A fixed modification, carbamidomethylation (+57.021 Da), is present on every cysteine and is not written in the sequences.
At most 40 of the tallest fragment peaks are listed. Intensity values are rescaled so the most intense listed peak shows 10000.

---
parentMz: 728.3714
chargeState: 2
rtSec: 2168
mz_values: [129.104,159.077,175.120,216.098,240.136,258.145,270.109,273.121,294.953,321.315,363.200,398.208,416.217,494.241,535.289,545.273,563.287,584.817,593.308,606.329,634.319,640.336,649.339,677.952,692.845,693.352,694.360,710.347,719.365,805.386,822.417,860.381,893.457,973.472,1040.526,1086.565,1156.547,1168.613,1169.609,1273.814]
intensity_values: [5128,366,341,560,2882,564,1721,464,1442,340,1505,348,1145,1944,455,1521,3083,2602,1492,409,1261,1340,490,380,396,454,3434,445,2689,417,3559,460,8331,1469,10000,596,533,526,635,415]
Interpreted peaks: 175.120 = y1, 363.200 = y3, 494.241 = y4, 593.308 = y5, 694.360 = y6, 822.417 = y7, 893.457 = y8, 1040.526 = y9, 1168.613 = y10, 584.817 = y10 2+, 649.339 = y11 2+, 692.845 = y12 2+, 159.077 = b2, 416.217 = b4, 563.287 = b5, 634.319 = b6, 805.386 = y7-NH3, 640.336 = y11-H2O 2+, 270.109 = b3-H2O, 398.208 = b4-H2O, 545.273 = b5-H2O, 535.289 = a5, 606.329 = a6, 719.365 = precursor-H2O 2+, 240.136 = int. EK-H2O, 258.145 = int. EK, 693.352 = y12 2+ iso1, 1169.609 = y10 iso1
Match: ASEKFAQTVMTSR 99%
Modifications: none
Molecular formula: C61H102N18O21S
Monoisotopic mass: 1454.7188 Da
Precursor mass error: +6.5 ppm
Intensity explained: 82%
From protein: Interleukin-1 receptor-associated kinase 4 (IRAK4, Q9NWZ3)
Order not fixed by the main ion series: T11-S12

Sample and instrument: Species sampled: Homo sapiens. Digested with trypsin. Tandem mass spectra were obtained by HCD.